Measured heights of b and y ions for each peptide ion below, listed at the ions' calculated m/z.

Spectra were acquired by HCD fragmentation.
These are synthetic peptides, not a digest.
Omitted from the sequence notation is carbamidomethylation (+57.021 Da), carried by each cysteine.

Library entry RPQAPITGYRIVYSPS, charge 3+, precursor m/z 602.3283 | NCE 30
106.050 (10) "y1", 203.103 (649) "y2",
275.658 (30) "b5++", 290.135 (80) "y3",
382.724 (10) "b7++", 453.257 (50) "b4",
570.817 (50) "b10++", 627.359 (30) "b11++",
663.394 (60) "b6", 676.893 (150) "b12++",
758.425 (300) "b13++", 801.941 (999) "b14++",
821.463 (10) "b8", 984.526 (10) "b9"

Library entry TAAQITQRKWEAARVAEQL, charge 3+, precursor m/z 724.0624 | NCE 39
132.102 (100) "y1", 173.092 (999) "b2",
244.129 (210) "b3", 260.160 (40) "y2",
372.188 (120) "b4", 592.830 (20) "b10++",
714.378 (50) "b7", 715.410 (40) "y6",
728.905 (60) "y12++", 786.447 (70) "y7",
792.934 (70) "y13++", 806.439 (20) "b14++",
843.458 (549) "y14++", 855.974 (50) "b15++",
857.484 (210) "y8", 870.479 (90) "b8",
891.492 (140) "b16++", 900.000 (420) "y15++",
956.013 (190) "b17++", 964.029 (230) "y16++",
986.527 (150) "y9", 998.574 (30) "b9",
999.548 (400) "y17++", 1020.043 (10) "b18++",
1035.066 (60) "y18++", 1172.606 (180) "y10",
1300.701 (120) "y11"

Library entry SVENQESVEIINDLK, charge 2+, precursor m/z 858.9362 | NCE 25
147.113 (110) "y1", 187.108 (380) "b2",
260.197 (170) "y2", 316.150 (180) "b3",
375.224 (140) "y3", 430.193 (130) "b4",
489.267 (569) "y4", 558.252 (210) "b5",
602.351 (589) "y5", 644.343 (80) "y11++",
687.294 (200) "b6", 701.365 (150) "y12++",
715.435 (370) "y6", 765.886 (190) "y13++",
774.326 (50) "b7", 844.477 (809) "y7",
873.395 (50) "b8", 943.546 (370) "y8",
1002.437 (90) "b9", 1030.578 (999) "y9",
1115.521 (90) "b10", 1159.620 (809) "y10",
1228.606 (40) "b11", 1287.679 (230) "y11",
1401.722 (280) "y12", 1530.765 (130) "y13"

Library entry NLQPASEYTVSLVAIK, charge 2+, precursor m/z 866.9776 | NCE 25
147.113 (20) "y1", 228.134 (170) "b2",
260.197 (20) "y2", 331.234 (50) "y3",
356.193 (420) "b3", 430.302 (20) "y4",
524.283 (10) "b5", 630.419 (50) "y6",
689.385 (210) "y13++", 729.487 (20) "y7",
753.414 (100) "y14++", 830.535 (50) "y8",
993.598 (70) "y9", 1122.641 (40) "y10",
1209.672 (60) "y11", 1280.710 (30) "y12",
1377.762 (999) "y13", 1505.821 (30) "y14"

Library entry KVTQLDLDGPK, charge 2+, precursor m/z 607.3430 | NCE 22
147.113 (30) "y1", 228.171 (250) "b2",
244.166 (220) "y2", 301.187 (789) "y3",
329.218 (70) "b3", 416.214 (40) "y4",
457.277 (40) "b4", 493.761 (60) "y9++",
529.298 (190) "y5", 543.295 (40) "y10++",
570.361 (90) "b5", 644.325 (140) "y6",
685.388 (160) "b6", 757.409 (170) "y7",
885.468 (150) "y8", 913.499 (669) "b8",
970.520 (90) "b9", 986.515 (999) "y9",
1085.584 (509) "y10"

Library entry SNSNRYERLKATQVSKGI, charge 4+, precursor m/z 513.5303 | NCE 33
132.102 (509) "y1", 189.123 (410) "y2",
202.082 (330) "b2", 252.163 (50) "y5++",
317.218 (450) "y3", 366.716 (40) "y7++",
400.919 (40) "y11+++", 404.250 (949) "y4",
440.565 (110) "b11+++", 474.248 (200) "b12+++",
503.319 (999) "y5", 504.236 (120) "b8++",
516.934 (120) "b13+++", 549.957 (120) "b14+++",
560.778 (130) "b9++", 578.968 (80) "b15+++",
617.346 (390) "y16+++", 621.666 (260) "b16+++",
624.826 (450) "b10++", 631.377 (190) "y6",
640.673 (579) "b17+++", 655.361 (250) "y17+++",
660.344 (360) "b11++", 710.868 (270) "b12++",
774.898 (460) "b13++", 824.432 (320) "b14++",
867.948 (270) "b15++"

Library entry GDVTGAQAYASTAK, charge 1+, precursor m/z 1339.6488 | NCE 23
406.230 (80) "y4", 477.267 (290) "y5",
640.330 (370) "y6", 700.326 (240) "b8",
711.367 (270) "y7", 839.426 (190) "y8",
863.389 (230) "b9", 934.427 (490) "b10",
967.484 (120) "y10", 1021.458 (270) "b11",
1068.532 (120) "y11", 1122.506 (140) "b12",
1167.600 (999) "y12", 1193.543 (340) "b13"

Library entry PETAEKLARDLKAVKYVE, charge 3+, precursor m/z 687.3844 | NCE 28
148.060 (684) "y1", 227.103 (921) "b2",
247.129 (421) "y2", 328.150 (289) "b3",
399.187 (53) "b4", 410.192 (105) "y3",
475.289 (158) "y8++", 498.777 (79) "b9++",
528.230 (158) "b5", 538.287 (158) "y4",
556.291 (131) "b10++", 612.833 (131) "b11++",
637.356 (105) "y5", 646.372 (79) "y11++",
676.880 (184) "b12++", 708.393 (131) "y6",
712.399 (263) "b13++", 761.933 (473) "b14++",
766.962 (184) "y13++", 825.981 (289) "b15++",
831.483 (210) "y14++", 836.488 (79) "y7",
867.001 (210) "y15++", 907.512 (421) "b16++",
917.525 (999) "y16++", 957.046 (105) "b17++",
982.047 (578) "y17++", 1111.574 (105) "b10"

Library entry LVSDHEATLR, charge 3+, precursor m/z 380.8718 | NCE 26
175.119 (90) "y1", 213.160 (110) "b2",
288.203 (20) "y2", 363.698 (340) "y6++",
389.251 (50) "y3", 421.212 (240) "y7++",
460.288 (190) "y4", 464.728 (999) "y8++",
514.262 (300) "y9++", 589.330 (340) "y5",
726.389 (40) "y6", 841.416 (40) "y7",
928.448 (20) "y8"